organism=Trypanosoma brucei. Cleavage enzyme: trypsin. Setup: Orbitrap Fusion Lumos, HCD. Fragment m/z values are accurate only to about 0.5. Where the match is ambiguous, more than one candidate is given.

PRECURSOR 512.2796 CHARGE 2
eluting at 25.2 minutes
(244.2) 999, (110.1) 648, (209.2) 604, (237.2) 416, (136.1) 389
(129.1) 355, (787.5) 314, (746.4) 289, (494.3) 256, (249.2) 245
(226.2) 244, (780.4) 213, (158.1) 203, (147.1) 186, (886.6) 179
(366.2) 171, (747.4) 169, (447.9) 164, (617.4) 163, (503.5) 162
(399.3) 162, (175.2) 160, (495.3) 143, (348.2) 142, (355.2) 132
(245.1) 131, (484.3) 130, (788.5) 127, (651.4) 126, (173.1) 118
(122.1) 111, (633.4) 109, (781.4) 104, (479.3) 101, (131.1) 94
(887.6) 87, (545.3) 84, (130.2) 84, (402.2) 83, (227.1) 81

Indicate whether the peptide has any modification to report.
None.

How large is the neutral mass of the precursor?
Neutral mass = 2 × (m/z − 1.00728) = 1022.545 Da.

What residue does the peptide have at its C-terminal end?
Residue: lysine (K).

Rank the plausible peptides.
{"HVELTAEPK": "99%"}

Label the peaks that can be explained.
y2 (244.2), a2 (209.2), b2 (237.2), y1-H2O (129.1), y7 (787.5), y2-H2O (226.2), b7 (780.4), y1 (147.1), y8 (886.6), b3 (366.2), precursor-H2O++ (503.5), b3-H2O (348.2), y3-H2O (355.2), y7 M+1 (788.5), b6 (651.4), b6-H2O (633.4), b7 M+1 (781.4), b4 (479.3), y8 M+1 (887.6), y5 (545.3)

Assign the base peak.
The m/z 244.2 peak is y2, meaning the last 2 residues (PK), charge 1+.

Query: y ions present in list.
y1, y2, y5, y7 and y8.

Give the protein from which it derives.
Uncharacterized protein (Tb07.28B13.860, Q57WE2), residues 165 to 173.

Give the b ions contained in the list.
b2, b3, b4, b6 and b7.